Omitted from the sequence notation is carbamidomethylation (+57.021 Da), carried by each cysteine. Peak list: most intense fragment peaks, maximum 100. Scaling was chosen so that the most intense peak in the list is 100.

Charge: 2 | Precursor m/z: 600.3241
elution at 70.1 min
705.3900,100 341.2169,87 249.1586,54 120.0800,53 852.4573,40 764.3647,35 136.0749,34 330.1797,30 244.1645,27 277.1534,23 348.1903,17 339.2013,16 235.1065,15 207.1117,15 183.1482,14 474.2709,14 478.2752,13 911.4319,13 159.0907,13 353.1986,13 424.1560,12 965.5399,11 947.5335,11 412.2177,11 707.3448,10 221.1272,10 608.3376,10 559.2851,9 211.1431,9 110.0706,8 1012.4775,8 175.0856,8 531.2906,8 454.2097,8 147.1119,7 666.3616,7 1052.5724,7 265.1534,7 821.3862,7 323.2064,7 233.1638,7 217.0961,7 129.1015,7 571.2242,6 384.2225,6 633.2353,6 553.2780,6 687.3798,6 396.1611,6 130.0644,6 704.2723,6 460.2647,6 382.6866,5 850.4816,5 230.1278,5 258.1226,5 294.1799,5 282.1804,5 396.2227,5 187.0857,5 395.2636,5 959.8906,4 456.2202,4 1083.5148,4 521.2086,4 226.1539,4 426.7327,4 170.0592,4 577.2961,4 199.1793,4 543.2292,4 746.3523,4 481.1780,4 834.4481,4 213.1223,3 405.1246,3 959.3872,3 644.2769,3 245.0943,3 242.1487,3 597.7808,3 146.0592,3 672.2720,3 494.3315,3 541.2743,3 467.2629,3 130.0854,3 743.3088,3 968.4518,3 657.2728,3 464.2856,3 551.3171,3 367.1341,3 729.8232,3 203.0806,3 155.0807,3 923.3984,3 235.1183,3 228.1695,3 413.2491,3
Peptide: FSIFPGSGLFK [very strong]
Chemical formula: C60H86N12O14 | Monoisotopic mass: 1198.6386 Da | Precursor mass error: -4.2 ppm | Bond coverage: 9 of 10 | Observed mass: 1198.634 Da
Matched peaks:
- 147.11: y1
- 294.18: y2
- 464.29: y4
- 551.32: y5
- 608.34: y6
- 705.39: y7
- 353.20: y7 2+
- 852.46: y8
- 426.73: y8 2+
- 965.54: y9
- 1052.57: y10
- 235.11: b2
- 348.19: b3
- 129.10: y1-H2O
- 130.09: y1-NH3
- 277.15: y2-NH3
- 687.38: y7-H2O
- 834.45: y8-H2O
- 947.53: y9-H2O
- 474.27: y9-H2O 2+
- 217.10: b2-H2O
- 330.18: b3-H2O
- 207.11: a2
- 412.22: int(PGSGL)
- 559.29: int(PGSGLF)
- 120.08: imm F

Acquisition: The protease here was trypsin. Mass spectrometer: Orbitrap Fusion Lumos. Fragmentation method: HCD.